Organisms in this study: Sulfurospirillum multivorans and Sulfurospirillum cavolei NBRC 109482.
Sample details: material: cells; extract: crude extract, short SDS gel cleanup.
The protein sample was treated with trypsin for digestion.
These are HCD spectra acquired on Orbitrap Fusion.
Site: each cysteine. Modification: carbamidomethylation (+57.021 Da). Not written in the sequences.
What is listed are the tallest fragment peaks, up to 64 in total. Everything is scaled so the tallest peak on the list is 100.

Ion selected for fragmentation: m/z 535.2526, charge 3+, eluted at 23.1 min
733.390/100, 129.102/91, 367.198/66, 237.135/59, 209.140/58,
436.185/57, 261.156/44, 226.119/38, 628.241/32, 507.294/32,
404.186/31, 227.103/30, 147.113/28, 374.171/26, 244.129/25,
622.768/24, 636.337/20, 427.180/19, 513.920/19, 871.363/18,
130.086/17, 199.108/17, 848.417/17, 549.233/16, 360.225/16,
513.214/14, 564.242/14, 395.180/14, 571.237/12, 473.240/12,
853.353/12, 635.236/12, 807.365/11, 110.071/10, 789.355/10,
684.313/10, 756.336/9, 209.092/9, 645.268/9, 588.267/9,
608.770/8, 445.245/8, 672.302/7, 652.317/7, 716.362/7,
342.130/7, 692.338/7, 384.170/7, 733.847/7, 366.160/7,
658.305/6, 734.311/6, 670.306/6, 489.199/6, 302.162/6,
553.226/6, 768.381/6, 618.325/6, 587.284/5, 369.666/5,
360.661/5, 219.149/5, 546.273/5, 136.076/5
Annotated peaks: 147.113: y1 +K | 261.156: y2 +N | 360.225: y3 +V | 507.294: y4 +F | 636.337: y5 +E | 733.390: y6 +P | 367.198: y6++ | 848.417: y7 +D | 546.273: y9++ +DK | 684.313: y11++ +M(+15.99)E | 733.847: y12++ +V | 237.135: b2 +HV | 384.170: b3 +M(+15.99) | 513.214: b4 +E | 628.241: b5 +D | 756.336: b6 +K | 871.363: b7 +D | 436.185: b7++ | 549.233: b9++ +PE | 622.768: b10++ +F | 672.302: b11++ +V | 129.102: y1-H2O | 130.086: y1-NH3 | 244.129: y2-NH3 | 618.325: y5-H2O | 716.362: y6-NH3 | 652.317: y11-CH4SO++ | 366.160: b3-H2O | 564.242: b5-CH4SO | 692.338: b6-CH4SO | 369.666: b6-H2O++ | 807.365: b7-CH4SO | 853.353: b7-H2O | 427.180: b7-H2O++ | 209.140: a2 | 513.920: prec-CH4SO+++ | 199.108: int. PE-CO | 209.092: int. PE-H2O | 227.103: int. PE | 342.130: int. DPE | 374.171: int. PEF | 473.240: int. PEFV | 489.199: int. DPEF | 587.284: int. PEFVN | 110.071: imm. H
First choice: HVM(+15.99)EDKDPEFVNK
Est. probability: 99%
Precursor error: +0.7 ppm | Share of listed intensity explained: 83% | Bond coverage: 12 of 12 | Protein match: 3-isopropylmalate dehydratase small subunit (leuD2, A0AA86E078) | Position in protein: 37-49 | Protein's organism: Sulfurospirillum multivorans